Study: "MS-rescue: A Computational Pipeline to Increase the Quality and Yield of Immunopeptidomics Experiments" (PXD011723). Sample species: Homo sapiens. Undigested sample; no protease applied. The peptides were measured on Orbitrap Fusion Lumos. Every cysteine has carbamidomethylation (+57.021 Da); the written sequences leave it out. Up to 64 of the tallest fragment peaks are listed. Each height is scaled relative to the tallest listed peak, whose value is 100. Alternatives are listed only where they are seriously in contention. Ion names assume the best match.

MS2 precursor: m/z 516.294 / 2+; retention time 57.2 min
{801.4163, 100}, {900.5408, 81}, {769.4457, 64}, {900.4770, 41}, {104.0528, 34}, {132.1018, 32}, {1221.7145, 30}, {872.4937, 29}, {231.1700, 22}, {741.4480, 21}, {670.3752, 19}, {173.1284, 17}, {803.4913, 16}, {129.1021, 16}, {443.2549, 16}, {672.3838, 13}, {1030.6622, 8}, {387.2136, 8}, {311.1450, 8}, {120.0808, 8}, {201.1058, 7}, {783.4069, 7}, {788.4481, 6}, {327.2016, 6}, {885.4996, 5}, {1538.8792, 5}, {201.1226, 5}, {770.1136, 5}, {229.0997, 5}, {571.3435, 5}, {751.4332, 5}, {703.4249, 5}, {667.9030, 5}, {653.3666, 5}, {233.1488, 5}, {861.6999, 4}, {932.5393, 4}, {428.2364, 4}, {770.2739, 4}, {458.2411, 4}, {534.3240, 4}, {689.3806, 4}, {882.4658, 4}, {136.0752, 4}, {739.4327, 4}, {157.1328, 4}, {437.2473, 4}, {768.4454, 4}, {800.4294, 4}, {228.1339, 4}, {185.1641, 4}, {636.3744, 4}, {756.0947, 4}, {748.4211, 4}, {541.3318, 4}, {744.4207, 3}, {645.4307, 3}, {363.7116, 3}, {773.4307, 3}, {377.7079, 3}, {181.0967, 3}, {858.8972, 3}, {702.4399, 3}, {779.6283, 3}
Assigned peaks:
ion	m/z
y1	132.1018
y2	231.1700
y6	702.4399
y7	803.4913
y8	900.5408
b2	229.0997
b4	458.2411
b6	672.3838
b7	801.4163
b8	900.4770
b7-H2O	783.4069
b8-H2O	882.4658
a2	201.1058
a8	872.4937
PTK internal	327.2016
PTKTI internal	541.3318
PTKTIE internal	670.3752
immonium M	104.0528
Possible sequences: {"MPTKTIEVL": 0.99}
Molecular formula: C46H82N10O14S
Theoretical neutral mass: 1030.5733 Da
Share of listed intensity explained: 55%
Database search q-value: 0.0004